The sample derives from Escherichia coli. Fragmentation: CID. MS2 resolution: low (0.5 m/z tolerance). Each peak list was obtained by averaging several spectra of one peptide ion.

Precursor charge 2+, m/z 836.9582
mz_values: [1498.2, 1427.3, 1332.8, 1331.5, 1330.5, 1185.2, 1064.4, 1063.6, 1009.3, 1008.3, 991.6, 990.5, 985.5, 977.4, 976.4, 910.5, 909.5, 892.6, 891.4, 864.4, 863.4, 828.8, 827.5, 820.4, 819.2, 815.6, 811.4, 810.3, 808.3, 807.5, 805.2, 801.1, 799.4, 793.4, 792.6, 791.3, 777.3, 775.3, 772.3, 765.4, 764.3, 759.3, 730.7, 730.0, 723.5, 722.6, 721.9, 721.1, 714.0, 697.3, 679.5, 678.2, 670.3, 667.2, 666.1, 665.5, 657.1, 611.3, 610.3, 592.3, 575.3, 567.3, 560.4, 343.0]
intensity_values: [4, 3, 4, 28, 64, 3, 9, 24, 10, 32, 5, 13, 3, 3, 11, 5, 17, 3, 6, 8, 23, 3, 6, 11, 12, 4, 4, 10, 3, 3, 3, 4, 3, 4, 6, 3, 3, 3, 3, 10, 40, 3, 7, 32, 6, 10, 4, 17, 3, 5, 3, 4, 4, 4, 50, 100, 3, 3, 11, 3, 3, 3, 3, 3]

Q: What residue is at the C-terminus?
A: Arginine, symbol R.

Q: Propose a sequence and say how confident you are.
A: TLQPGLSLVVPFMDR (very high)

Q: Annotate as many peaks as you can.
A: 343.0 b3, 592.3 b6-H2O, 610.3 b6, 611.3 b6 iso1, 666.1 y12^2, 697.3 b7, 721.1 y13-H2O^2, 730.0 y13^2, 764.3 y6, 765.4 y6 iso1, 810.3 b8, 811.4 b8 iso1, 863.4 y7, 864.4 y7 iso1, 891.4 b9-H2O, 909.5 b9, 910.5 b9 iso1, 976.4 y8, 977.4 y8 iso1, 990.5 b10-H2O, 1008.3 b10, 1009.3 b10 iso1, 1063.6 y9, 1064.4 y9 iso1, 1330.5 y12, 1331.5 y12 iso1

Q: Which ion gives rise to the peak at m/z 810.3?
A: m/z: 810.3 | Ion: b8 | Description: the first 8 residues (TLQPGLSL), charge 1+

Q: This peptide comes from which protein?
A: Protein QmcA (qmcA, P0AA53), residues 40 to 54.